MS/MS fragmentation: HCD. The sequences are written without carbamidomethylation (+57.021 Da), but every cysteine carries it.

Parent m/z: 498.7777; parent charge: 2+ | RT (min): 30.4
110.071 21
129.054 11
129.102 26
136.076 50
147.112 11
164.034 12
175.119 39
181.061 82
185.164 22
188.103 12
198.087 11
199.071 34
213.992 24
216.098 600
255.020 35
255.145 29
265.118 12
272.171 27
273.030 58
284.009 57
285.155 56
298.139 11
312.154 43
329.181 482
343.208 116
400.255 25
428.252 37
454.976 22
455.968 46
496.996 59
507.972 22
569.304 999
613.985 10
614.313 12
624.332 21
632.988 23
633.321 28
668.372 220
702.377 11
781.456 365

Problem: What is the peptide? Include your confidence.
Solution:
  SQLVPEAPR - confident, 99%

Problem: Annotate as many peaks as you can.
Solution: {"175.119": "y1", "188.103": "a2", "198.087": "b2-H2O", "199.071": "b2-NH3", "216.098": "b2", "255.145": "y2-NH3", "272.171": "y2", "285.155": "y5^2", "298.139": "PEA internal", "312.154": "b3-NH3", "329.181": "b3", "343.208": "y3", "400.255": "a4", "428.252": "b4", "569.304": "y5", "668.372": "y6", "781.456": "y7"}

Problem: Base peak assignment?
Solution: m/z 569.304, ion y5, the last 5 residues (PEAPR), charge 1+.

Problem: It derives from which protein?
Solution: Testis-specific serine kinase substrate (TSKS, Q9UJT2), residues 29 to 37.

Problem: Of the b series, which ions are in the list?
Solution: b2, b3 and b4.

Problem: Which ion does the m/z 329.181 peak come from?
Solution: That's b3 at m/z 329.181, in other words the first 3 residues (SQL), charge 1+.